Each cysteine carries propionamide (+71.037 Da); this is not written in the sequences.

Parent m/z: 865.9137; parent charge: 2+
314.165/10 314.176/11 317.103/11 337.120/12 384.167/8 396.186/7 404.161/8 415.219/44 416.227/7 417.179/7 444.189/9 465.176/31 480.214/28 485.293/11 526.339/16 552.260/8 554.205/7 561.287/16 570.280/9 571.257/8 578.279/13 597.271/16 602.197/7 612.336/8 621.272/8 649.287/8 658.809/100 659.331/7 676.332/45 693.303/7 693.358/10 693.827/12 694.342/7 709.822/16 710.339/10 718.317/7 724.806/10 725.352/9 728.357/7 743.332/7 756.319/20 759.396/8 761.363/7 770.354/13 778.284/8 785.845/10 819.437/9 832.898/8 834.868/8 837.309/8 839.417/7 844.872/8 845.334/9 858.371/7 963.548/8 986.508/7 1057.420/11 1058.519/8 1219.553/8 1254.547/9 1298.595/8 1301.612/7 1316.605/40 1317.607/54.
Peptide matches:
#1 [Acetyl]-SALTPPTDM[Oxidation]PTPTTDK: 90%
Modified residues: acetylation on the N-terminus and oxidation on M9; Molecular formula: C73H119N17O29S; Calculated monoisotopic mass: 1729.8080 Da; Explained intensity: 33%; Observed mass: 1729.813 Da; Order taken from the database: S1-L3, P6-M9, P10-T11, P12-K16
Identified fragments: b3 = 314.176 | b4 = 415.219 | y5 = 561.287 | y12(2+) = 658.809 | y7 = 759.396 | y11 = 1219.553 | y12-H2O = 1298.595 | y12 = 1316.605 | y12 M+1 = 1317.607

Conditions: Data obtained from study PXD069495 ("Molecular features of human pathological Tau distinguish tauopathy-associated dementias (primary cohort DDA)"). Source organism: Homo sapiens. Recorded for this sample: material: cerebral cortex; clinical group: chronic traumatic encephalopathy; extract: sarkosyl-insoluble fraction. Digest: trypsin. These spectra were measured on timsTOF Pro.